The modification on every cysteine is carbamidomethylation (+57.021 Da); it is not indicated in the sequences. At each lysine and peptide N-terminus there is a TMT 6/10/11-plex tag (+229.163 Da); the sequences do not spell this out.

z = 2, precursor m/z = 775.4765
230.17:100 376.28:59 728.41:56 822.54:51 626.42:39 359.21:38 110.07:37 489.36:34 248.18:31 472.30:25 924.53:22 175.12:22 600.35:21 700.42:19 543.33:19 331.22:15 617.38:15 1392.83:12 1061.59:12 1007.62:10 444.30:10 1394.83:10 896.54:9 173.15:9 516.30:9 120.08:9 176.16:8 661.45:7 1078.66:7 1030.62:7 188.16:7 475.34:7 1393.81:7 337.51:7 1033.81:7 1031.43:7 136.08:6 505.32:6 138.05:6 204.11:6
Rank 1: ELAGQPVHLK, almost certain
Modifications: only the fixed ones
Calculated monoisotopic mass: 1548.9394 Da
Explained intensity: 74%
Cleavages seen: 8 of 9
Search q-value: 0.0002
Protein match: Calpain-1 catalytic subunit (Capn1, O35350)
Residues: 451-460
Order not fixed by the main ion series: P6-V7
Labelled peaks:
230.17:100(tag ion) 376.28:59(y1) 728.41:56(b5) 822.54:51(y5) 626.42:39(y3) 359.21:38(b1) 110.07:37(Imm-H) 489.36:34(y2) 248.18:31(?) 472.30:25(b2) 924.53:22(b7) 175.12:22(?) 600.35:21(b4) 700.42:19(a5) 543.33:19(b3) 331.22:15(a1) 617.38:15(?) 1392.83:12(?) 1061.59:12(b8) 1007.62:10(y7) 444.30:10(a2) 1394.83:10(?) 896.54:9(a7) 173.15:9(?) 516.30:9(?) 120.08:9(?) 176.16:8(?) 661.45:7(?) 1078.66:7(y8) 1030.62:7(?) 188.16:7(?) 475.34:7(?) 1393.81:7(?) 337.51:7(?) 1033.81:7(?) 1031.43:7(?) 136.08:6(?) 505.32:6(?) 138.05:6(?) 204.11:6(?)

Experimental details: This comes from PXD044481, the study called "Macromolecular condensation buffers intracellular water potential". In terms of species, the sample is from Mus musculus. The sample: material: primary lung fibroblasts; tmt channels: control, hypoosmotic, hyperosmotic, low temperature, high temperature (duplicates) mixed in one run. Cleaved with trypsin. Fragmentation: HCD; instrument: Q Exactive.